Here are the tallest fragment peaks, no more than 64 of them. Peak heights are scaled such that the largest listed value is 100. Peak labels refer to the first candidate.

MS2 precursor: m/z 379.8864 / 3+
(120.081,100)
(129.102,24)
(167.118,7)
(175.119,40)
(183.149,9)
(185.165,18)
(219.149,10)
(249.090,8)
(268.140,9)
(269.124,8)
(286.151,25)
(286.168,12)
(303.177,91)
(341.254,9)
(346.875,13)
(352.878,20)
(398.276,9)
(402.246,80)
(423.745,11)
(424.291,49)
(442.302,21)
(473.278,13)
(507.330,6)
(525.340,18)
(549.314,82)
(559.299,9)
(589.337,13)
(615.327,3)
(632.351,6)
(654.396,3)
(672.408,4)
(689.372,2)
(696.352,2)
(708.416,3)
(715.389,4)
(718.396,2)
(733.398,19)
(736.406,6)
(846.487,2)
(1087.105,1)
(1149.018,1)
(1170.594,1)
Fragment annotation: 175.119 y1, 303.177 y2, 402.246 y3, 549.314 y4, 696.352 y5, 341.254 b3, 442.302 b4, 589.337 b5, 736.406 b6, 286.151 y2-NH3, 632.351 y5-CH4SO, 733.398 y6-CH4SO, 846.487 y7-CH4SO, 424.291 b4-H2O, 525.340 b5-CH4SO, 286.168 b5-H2O++, 672.408 b6-CH4SO, 718.396 b6-H2O, 708.416 a6, 249.090 internal-TM[Oxidation], 120.081 imm F
Best match: KVITM[Oxidation]FVQR
Confidence: 0.99
Formula: C51H88N14O13S
Calculated monoisotopic mass: 1136.6376 Da
Mass error: -0.2 ppm
Explained intensity: 77%
Cleavages seen: 6 of 8
Taxon: Homo sapiens
Neutral mass: 1136.637 Da

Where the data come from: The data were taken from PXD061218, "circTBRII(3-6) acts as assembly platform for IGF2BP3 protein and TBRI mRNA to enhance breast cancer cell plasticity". The sample was taken from Homo sapiens. Sample details: strain: MDA-MB-231; material: cell lysate; extract: RNA pull-down with biotinylated antisense probe, on-bead tryptic digest. Cleaved with trypsin. The mass spectrometer used was Orbitrap Exploris 480, with HCD as the fragmentation method.